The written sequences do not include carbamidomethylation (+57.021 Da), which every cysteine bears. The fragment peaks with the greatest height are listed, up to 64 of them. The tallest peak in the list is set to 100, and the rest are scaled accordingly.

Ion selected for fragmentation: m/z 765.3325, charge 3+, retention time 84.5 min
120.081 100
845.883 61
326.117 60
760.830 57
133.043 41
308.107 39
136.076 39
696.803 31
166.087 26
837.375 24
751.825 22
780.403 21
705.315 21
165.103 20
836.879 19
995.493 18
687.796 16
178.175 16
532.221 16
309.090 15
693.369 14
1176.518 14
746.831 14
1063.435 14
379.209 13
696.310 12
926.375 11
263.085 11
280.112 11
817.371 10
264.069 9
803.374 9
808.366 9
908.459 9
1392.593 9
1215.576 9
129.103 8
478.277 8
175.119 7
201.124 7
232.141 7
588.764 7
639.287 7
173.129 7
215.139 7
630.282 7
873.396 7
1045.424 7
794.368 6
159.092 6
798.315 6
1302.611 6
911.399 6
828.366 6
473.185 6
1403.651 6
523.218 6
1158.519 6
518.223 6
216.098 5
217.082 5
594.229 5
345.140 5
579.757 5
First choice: EGSSHNWQHITDQIGMFCF - secure, 99%
Modifications: only the fixed ones
Matched intensity: 67%
Bonds covered: 12 of 18
Neutral mass: 2292.976 Da
Specificity: one end was not made by the enzyme
Order taken from the database: E1-W7
Ion assignments:
y1	166.087
y2	326.117
y3	473.185
b7	798.315
b8	926.375
b9	1063.435
b9^2	532.221
b10	1176.518
b10^2	588.764
b11^2	639.287
b12	1392.593
b12^2	696.803
b13^2	760.830
b14^2	817.371
b15^2	845.883
b16^2	911.399
y2-H2O	308.107
b6-H2O	594.229
b9-H2O	1045.424
b9-H2O^2	523.218
b10-H2O	1158.519
b10-H2O^2	579.757
b11-H2O^2	630.282
b12-H2O^2	687.796
b13-H2O^2	751.825
b14-H2O^2	808.366
b15-H2O^2	836.879
b15-NH3^2	837.375
int. IT	215.139
int. TD	217.082
int. TDQ	345.140
int. QHI	379.209
imm(F)	120.081
imm(C(cam))	133.043
imm(W)	159.092

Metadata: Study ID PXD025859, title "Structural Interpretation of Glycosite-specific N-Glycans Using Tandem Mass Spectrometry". Experimental condition: organism: Mus musculus; material: brain; treatment: hexosaminidase. Proteins were digested with trypsin. MS instrument: Orbitrap Fusion Lumos | fragmentation: HCD.